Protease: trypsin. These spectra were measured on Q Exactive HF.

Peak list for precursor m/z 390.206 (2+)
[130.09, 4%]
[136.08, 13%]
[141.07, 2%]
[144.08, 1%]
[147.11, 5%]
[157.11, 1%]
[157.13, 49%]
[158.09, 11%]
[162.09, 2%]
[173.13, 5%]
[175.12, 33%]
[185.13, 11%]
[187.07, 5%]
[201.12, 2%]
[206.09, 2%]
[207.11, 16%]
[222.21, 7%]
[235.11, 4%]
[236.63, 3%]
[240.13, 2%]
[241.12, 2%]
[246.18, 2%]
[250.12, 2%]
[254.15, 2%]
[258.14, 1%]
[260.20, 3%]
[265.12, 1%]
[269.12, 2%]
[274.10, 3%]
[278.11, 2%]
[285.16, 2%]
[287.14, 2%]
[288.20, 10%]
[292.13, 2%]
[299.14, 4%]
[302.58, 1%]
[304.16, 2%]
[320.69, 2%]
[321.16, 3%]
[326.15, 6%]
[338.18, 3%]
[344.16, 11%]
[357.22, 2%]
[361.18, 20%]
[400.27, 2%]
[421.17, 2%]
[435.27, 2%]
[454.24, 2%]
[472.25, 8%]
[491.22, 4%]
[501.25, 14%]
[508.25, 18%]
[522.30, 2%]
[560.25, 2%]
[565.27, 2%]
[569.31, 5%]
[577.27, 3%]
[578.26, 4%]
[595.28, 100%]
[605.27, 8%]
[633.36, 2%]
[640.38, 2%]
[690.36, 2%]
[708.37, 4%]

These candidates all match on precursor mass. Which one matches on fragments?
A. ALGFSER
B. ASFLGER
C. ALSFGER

ALSFGER, listed as C. Counting the matched b and y ions gives 5 for A, 4 for B and 7 for C.

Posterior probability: 0.99
Peaks accounted for: 595.28 = y5, 157.13 = a2, 175.12 = y1, 361.18 = y3, 508.25 = y4, 207.11 = internal SF-28, 344.16 = y3-17, 185.13 = b2, 158.09 = y1-17, 187.07 = internal GE, 173.13 = internal LS-28, 578.26 = y5-17, 235.11 = internal SF, 708.37 = y6, 491.22 = y4-17, 577.27 = y5-18, 690.36 = y6-18, 292.13 = internal SFG, 201.12 = internal LS, 287.14 = y2-17, 304.16 = y2, 421.17 = internal SFGE, 254.15 = b3-18, 157.11 = y1-18